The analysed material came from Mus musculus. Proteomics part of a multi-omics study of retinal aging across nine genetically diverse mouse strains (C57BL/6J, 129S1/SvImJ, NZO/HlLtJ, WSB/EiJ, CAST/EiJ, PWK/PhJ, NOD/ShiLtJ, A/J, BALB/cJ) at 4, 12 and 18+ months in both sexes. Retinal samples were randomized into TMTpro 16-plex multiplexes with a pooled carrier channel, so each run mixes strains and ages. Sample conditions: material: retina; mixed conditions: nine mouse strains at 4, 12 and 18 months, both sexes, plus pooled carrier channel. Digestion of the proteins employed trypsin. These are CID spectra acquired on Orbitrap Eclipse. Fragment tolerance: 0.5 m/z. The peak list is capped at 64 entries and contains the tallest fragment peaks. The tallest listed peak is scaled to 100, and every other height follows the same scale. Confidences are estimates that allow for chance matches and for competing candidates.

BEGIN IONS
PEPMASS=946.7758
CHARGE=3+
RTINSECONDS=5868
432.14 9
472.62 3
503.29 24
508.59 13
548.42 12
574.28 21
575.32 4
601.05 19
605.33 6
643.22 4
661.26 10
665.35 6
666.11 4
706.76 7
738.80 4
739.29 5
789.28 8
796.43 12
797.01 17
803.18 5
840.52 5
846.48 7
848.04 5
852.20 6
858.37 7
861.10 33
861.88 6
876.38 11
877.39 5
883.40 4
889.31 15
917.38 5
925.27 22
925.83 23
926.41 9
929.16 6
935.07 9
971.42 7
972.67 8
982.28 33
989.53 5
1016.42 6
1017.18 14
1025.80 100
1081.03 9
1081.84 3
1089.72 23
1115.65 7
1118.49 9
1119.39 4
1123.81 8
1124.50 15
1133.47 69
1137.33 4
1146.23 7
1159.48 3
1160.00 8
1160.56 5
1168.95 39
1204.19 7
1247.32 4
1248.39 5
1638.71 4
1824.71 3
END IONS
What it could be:
* [+42.0106]-MEEAASQSLEEDFEGQATHTGPK[+304.2071] (99%)
Modified residues: acetylation on the N-terminus and a TMTpro tag on K23
Formula: C113[13C]7H185N29[15N]2O46S
Calculated monoisotopic mass: 2837.2986 Da
Error: +2.4 ppm
Matched intensity: 73%
Cleavages seen: 16 of 22
From protein: Phosducin (Pdc, Q9QW08)
Location: 1-23
Protein's organism: Mus musculus
Precursor neutral mass: 2837.306 Da
Stretches of unproven order: G15-Q16, A17-T20, P22-K23
Ions assigned:
ion	m/z
y2	548.42
y3	605.33
y7(2+)	508.59
y9(2+)	601.05
y10(2+)	665.35
y11(2+)	738.80
y12(2+)	796.43
y13(2+)	861.10
y14(2+)	925.83
y15(2+)	982.28
y16(2+)	1025.80
y17(2+)	1089.72
y18(2+)	1133.47
y19(2+)	1168.95
y20(2+)	1204.19
y22(3+)	889.31
b3	432.14
b4	503.29
b5	574.28
b6	661.26
b7	789.28
b8	876.38
b10	1118.49
b14	1638.71
b21(2+)	1146.23
b6-18	643.22
b8-18	858.37
b9-18	971.42
y18-17(2+) or y18-18(2+)	1124.50
y19-17(2+) or y19-18(2+)	1160.00
b5 isotope	575.32
b8 isotope	877.39
b10 isotope	1119.39